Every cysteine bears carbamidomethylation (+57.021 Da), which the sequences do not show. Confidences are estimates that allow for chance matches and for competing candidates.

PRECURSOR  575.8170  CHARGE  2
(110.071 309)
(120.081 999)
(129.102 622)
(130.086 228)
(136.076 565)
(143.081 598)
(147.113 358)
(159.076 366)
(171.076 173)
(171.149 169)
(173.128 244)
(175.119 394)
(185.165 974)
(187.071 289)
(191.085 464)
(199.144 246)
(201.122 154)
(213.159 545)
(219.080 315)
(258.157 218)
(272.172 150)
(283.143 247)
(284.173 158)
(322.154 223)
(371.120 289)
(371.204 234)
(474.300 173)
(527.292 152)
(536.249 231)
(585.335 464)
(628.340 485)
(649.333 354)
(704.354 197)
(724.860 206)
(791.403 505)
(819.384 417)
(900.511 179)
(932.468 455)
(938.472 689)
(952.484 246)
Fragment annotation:
147.113,y1
284.173,y2
371.204,y3
527.292,y5
628.340,y6
791.403,y7
938.472,y8
213.159,b2
129.102,y1-H2O
130.086,y1-NH3
185.165,a2
159.076,internal TG
110.071,Imm-H
120.081,Imm-F
136.076,Imm-Y
Proposed peptide: VLFYTGVSHK
Probability: 99%
Mods: none
Elemental formula: C55H83N13O14
Calculated mass: 1149.6182 Da
Mass error: +1.0 ppm
Explained intensity: 50%
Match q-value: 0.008

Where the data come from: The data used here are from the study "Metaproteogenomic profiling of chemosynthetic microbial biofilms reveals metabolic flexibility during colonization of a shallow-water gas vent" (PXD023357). The sample: organism: microbial mat metagenome (Epsilon- and Gammaproteobacteria); material: filamentous microbial biofilm; setting: shallow-water marine gas vent, about 3 m depth; extract: total protein, Laemmli buffer and urea, in-gel trypsin digest; method: label-free nanoLC-MS/MS, C18, Q Exactive HF, data-dependent acquisition. For digestion, trypsin was used.